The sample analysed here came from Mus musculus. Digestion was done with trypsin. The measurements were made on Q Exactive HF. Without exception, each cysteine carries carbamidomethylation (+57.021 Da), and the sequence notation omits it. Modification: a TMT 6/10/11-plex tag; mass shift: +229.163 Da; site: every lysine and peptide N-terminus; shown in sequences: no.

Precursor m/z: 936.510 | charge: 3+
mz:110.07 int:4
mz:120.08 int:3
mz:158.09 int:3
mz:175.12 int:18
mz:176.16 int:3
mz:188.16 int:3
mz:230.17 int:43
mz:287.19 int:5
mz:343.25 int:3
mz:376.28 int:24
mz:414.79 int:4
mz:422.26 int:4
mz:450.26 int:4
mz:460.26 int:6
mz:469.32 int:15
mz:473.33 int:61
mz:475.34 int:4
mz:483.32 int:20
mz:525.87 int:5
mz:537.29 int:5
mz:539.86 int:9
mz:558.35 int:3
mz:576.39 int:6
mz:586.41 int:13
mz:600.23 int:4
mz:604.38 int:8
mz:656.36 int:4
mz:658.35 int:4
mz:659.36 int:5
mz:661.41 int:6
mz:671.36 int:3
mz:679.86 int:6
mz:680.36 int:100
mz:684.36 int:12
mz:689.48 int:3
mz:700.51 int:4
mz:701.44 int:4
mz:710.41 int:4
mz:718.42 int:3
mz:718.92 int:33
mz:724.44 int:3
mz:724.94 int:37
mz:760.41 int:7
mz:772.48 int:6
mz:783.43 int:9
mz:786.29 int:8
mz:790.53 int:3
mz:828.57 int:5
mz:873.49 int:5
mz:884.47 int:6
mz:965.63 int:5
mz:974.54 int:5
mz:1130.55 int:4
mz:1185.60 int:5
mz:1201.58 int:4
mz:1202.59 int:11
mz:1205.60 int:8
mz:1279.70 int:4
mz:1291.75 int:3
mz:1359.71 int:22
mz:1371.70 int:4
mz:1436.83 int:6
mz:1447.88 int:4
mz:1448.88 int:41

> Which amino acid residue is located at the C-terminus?
K = lysine.

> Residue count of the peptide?
The peptide has 19 residues.

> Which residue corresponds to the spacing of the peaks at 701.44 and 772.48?
Gap 71.04: alanine (A), residue mass 71.04.

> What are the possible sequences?
IKQHLENDPGSNEDADIPK
Certainty: very strong, 99%

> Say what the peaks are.
110.07 (imm. H); 230.17 (tag ion); 343.25 (b1); 376.28 (y1); 414.79 (b3++); 473.33 (y2); 483.32 (b4++); 539.86 (b5++); 586.41 (y3); 600.23 (int(PGSNED)); 604.38 (b6++); 661.41 (b7++); 700.51 (b2); 701.44 (y4); 710.41 (b8-NH3++); 718.92 (b8++); 772.48 (y5); 828.57 (b3); 965.63 (b4); 1371.70 (y11); 1436.83 (b8)

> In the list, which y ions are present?
y1, y2, y3, y4, y5 and y11.